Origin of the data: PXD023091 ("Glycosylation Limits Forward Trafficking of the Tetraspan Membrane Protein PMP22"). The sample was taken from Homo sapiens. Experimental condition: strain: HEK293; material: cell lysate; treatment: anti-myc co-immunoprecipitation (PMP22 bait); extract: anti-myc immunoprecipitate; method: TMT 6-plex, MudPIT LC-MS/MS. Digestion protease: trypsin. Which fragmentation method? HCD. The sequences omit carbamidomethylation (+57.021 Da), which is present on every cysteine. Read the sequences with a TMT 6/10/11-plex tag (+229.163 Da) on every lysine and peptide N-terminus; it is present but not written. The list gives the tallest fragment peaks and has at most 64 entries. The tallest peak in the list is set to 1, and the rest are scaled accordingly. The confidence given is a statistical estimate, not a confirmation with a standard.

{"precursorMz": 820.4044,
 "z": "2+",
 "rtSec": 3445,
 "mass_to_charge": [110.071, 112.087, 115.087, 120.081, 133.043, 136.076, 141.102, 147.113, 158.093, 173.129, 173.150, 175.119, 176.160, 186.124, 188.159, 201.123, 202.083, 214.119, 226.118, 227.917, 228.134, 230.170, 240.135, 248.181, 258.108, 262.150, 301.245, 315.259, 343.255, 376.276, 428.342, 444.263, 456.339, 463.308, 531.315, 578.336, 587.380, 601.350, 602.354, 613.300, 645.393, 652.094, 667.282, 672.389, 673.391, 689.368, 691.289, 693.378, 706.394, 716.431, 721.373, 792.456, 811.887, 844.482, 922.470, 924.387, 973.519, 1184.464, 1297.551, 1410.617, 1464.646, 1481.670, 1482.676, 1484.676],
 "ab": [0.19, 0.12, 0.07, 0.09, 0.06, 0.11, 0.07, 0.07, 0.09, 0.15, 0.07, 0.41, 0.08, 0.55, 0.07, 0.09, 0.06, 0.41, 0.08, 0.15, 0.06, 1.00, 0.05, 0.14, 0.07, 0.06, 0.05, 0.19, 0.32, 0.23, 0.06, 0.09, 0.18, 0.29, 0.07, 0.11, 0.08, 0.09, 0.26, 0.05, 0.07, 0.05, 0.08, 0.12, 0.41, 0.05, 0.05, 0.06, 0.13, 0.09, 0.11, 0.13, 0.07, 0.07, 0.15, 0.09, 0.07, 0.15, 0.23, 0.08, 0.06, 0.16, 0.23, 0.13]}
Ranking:
#1 LLMEQESSACSR: 99%
Modifications: only the fixed ones
Mass error: +2.1 ppm
Explained intensity: 37%
Organism: Homo sapiens
Interpreted peaks:
- y1, 175.119
- y2, 262.150
- y6, 667.282
- y8, 924.387
- y10, 1184.464
- y11, 1297.551
- b1, 343.255
- b2, 456.339
- b3, 587.380
- b4, 716.431
- b5, 844.482
- b6, 973.519
- y1-NH3, 158.093
- a1, 315.259
- a2, 428.342
- p-NH3^2, 811.887
- imm(R-NH3), 112.087
- imm(C(cam)), 133.043
- intact tag, 230.170